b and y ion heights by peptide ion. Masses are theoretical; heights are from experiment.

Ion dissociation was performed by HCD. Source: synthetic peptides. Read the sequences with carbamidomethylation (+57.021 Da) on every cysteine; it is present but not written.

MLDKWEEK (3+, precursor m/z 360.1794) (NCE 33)
147.113(81%) [y1]
245.132(8%) [b2]
276.155(71%) [y2]
296.142(1%) [y4++]
360.190(23%) [y5++]
405.198(38%) [y3]
417.703(18%) [y6++]
474.245(7%) [y7++]
591.277(100%) [y4]
719.372(30%) [y5]
834.399(41%) [y6]

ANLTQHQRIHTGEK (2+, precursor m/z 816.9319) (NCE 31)
186.087(33%) [b2]
333.177(23%) [y3]
434.225(100%) [y4]
571.283(22%) [y5]
667.850(18%) [y11++]
724.392(24%) [y12++]
743.879(84%) [b13++]
840.469(23%) [y7]
1105.586(53%) [y9]
1199.639(31%) [b10]
1334.692(20%) [y11]

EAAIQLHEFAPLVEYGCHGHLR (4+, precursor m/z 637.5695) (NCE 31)
175.119(15%) [y1]
201.087(11%) [b2]
272.124(5%) [b3]
288.203(4%) [y2]
310.175(5%) [y5++]
390.190(3%) [y6++]
418.701(14%) [y7++]
425.262(5%) [y3]
479.907(47%) [y12+++]
482.283(24%) [y4]
500.233(44%) [y8++]
564.754(32%) [y9++]
614.288(71%) [y10++]
619.342(20%) [y5]
641.309(36%) [y16+++]
670.830(32%) [y11++]
679.004(5%) [y17+++]
719.356(100%) [y12++]
721.690(5%) [y18+++]
754.875(14%) [y13++]
759.385(6%) [y19+++]
779.373(6%) [y6]
783.064(17%) [y20+++]
828.409(13%) [y14++]
836.394(37%) [y7]
892.930(16%) [y15++]
961.460(16%) [y16++]
999.458(34%) [y8]
1018.002(5%) [y17++]
1128.500(33%) [y9]
1227.569(5%) [y10]
1437.706(5%) [y12]

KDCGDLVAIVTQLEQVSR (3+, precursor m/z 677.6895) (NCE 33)
175.119(11%) [y1]
244.129(2%) [b2]
262.151(21%) [y2]
361.219(13%) [y3]
394.684(10%) [b7++]
404.160(1%) [b3]
430.203(18%) [b8++]
480.759(4%) [y8++]
486.745(10%) [b9++]
489.278(26%) [y4]
536.279(6%) [b10++]
576.208(8%) [b5]
586.803(7%) [b11++]
618.321(65%) [y5]
689.292(26%) [b6]
707.374(3%) [b13++]
731.405(66%) [y6]
788.361(35%) [b7]
859.398(100%) [b8]
960.511(88%) [y8]
972.482(62%) [b9]
1059.579(31%) [y9]
1071.550(16%) [b10]
1172.663(6%) [y10]
1243.700(4%) [y11]
1300.657(2%) [b12]